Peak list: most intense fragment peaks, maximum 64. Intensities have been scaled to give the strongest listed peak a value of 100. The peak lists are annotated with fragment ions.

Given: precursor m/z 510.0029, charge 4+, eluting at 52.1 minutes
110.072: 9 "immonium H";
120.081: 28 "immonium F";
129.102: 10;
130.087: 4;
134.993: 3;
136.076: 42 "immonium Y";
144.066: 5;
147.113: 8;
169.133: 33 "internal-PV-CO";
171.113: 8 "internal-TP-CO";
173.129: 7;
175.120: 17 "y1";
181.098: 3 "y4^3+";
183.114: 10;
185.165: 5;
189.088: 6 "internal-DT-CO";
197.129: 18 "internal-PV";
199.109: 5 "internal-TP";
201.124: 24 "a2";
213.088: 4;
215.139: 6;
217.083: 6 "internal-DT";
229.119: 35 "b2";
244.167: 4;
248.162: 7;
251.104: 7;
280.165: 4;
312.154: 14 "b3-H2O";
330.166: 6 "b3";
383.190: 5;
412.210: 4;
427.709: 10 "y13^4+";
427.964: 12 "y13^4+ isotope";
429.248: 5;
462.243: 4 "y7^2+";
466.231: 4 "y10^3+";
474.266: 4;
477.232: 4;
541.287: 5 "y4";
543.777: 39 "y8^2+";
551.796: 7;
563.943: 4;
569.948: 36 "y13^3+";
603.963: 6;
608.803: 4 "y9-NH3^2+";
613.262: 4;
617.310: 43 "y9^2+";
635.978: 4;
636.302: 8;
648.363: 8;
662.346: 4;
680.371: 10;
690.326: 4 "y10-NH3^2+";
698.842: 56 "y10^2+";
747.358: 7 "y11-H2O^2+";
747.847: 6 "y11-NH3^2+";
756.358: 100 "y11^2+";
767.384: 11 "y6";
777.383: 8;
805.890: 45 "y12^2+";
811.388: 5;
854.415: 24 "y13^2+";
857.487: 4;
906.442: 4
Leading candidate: LDTPVDYFYRPETQHR - 0.99
Molecular formula: C92H133N25O28
Calculated monoisotopic mass: 2035.9752 Da
Precursor mass error: +3.6 ppm
Share of listed intensity explained: 79%
Bonds covered: 11 of 15
From protein: General transcription factor 3C polypeptide 5 (Gtf3c5, Q8R2T8)
Taxon: Mus musculus

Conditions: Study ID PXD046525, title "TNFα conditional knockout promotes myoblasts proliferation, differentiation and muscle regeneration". Sample: Mus musculus. Recorded for this sample: material: primary myoblasts; genotype: floxed control (Tnf flox); time: 2 days differentiation; extract: nuclear protein fraction. The sample was digested using trypsin. Setup: Orbitrap Exploris 480, HCD.